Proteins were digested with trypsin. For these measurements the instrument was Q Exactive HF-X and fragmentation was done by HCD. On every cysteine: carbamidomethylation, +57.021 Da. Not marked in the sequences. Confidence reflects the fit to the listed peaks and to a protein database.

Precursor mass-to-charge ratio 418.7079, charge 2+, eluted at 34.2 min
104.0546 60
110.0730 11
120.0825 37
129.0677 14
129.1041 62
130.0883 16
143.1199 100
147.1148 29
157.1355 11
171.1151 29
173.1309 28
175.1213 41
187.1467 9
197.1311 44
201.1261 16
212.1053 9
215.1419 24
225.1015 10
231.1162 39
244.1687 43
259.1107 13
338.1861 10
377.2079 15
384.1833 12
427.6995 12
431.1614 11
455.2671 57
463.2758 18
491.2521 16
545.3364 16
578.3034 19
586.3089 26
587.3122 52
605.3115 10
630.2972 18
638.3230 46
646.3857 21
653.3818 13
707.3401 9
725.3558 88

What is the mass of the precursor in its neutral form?
835.401 Da, from (m/z − 1.00728) × 2.

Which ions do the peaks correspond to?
[(147.1148, "y1 +K"), (463.2758, "y4 +GMK"), (578.3034, "y5 +D"), (259.1107, "b2 +(-17.03)-QF"), (431.1614, "b4 +DG"), (129.1041, "y1-H2O"), (130.0883, "y1-NH3"), (231.1162, "a2"), (104.0546, "immonium M"), (120.0825, "immonium F")]

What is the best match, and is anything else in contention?
(-17.03)-QFDGMKK (prob. 0.99)